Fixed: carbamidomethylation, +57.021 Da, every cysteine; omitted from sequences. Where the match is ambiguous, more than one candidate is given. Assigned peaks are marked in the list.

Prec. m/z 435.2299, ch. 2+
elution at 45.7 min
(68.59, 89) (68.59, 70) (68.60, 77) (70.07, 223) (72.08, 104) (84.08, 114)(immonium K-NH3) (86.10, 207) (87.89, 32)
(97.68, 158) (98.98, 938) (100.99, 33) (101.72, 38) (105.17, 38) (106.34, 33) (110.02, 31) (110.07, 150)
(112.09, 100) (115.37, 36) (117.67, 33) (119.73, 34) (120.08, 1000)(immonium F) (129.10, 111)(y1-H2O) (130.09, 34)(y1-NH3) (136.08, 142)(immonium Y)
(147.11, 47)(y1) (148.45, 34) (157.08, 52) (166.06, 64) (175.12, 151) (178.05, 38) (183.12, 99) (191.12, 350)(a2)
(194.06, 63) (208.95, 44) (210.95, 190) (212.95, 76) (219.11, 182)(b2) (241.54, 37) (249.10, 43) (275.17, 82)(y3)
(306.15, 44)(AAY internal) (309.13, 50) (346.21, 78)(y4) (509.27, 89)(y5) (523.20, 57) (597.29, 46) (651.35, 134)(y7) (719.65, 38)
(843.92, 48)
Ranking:
- FAAAYAAGK | 0.99
Chemical formula: C41H60N10O11 | Calculated monoisotopic mass: 868.4443 Da | Cleavages seen: 5 of 8 | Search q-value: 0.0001

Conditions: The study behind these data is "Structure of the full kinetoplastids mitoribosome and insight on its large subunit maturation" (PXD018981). The study covers Leishmania tarentolae and Trypanosoma cruzi cruzi. The proteins were cleaved with trypsin. Tandem mass spectra were obtained on Q Exactive by means of HCD fragmentation.